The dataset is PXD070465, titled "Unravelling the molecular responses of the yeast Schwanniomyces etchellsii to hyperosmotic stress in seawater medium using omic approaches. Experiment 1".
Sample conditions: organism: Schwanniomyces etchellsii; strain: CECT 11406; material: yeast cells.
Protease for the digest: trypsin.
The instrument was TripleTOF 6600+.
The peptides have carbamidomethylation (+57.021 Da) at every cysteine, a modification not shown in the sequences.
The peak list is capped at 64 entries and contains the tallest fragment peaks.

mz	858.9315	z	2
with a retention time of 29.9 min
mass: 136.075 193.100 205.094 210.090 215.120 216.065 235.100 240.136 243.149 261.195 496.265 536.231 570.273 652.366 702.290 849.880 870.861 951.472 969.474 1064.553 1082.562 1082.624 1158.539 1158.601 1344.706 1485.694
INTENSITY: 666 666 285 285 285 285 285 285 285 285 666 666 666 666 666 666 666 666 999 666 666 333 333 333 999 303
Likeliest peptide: TGVDYVIESTGVFTTK (90%)
PTMs: none; Formula: C77H121N17O27; Precursor mass error: -7.8 ppm; Explained intensity: 51%; Bond coverage: 6 of 15; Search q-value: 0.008
Ions assigned: 136.075 imm. Y, 240.136 b3-H2O+, 496.265 y4+, 536.231 b5+, 652.366 y6+, 951.472 y9-H2O+, 969.474 y9+, 1064.553 y10-H2O+, 1082.562 y10+, 1344.706 y12+